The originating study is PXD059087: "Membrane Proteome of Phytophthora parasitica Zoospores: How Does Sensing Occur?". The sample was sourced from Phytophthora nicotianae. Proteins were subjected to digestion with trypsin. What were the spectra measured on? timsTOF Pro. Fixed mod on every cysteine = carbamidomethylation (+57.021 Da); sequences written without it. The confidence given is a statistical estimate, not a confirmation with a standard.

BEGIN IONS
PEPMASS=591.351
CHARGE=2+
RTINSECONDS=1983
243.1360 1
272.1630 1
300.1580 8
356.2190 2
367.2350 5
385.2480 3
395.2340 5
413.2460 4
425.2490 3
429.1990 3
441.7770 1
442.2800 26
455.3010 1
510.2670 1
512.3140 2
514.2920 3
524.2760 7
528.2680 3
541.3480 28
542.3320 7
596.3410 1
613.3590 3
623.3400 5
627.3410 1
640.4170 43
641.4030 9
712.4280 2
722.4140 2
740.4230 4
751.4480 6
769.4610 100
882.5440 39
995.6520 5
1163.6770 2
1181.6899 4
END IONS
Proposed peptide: EGLIEVVPLGR, probability 99%
Modified residues: none | Molecular formula: C53H92N14O16 | Calculated monoisotopic mass: 1180.6816 Da | Matched intensity: 88% | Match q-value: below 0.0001 | Measured neutral mass: 1180.687 Da
Fragment assignments:
- int. IE, 243.1360
- a3+, 272.1630
- b3+, 300.1580
- int. LIE, 356.2190
- int. VPLG, 367.2350
- a4+, 385.2480
- b4-H2O+, 395.2340
- b4+, 413.2460
- y4-NH3+, 425.2490
- y8++, 441.7770
- y4+, 442.2800
- b5-H2O+, 524.2760
- y5+, 541.3480
- b6-H2O+, 623.3400
- y6+, 640.4170
- a7+, 712.4280
- b7-H2O+, 722.4140
- b7+, 740.4230
- y7-H2O+, 751.4480
- y7+, 769.4610
- y8+, 882.5440
- parent+, 1181.6899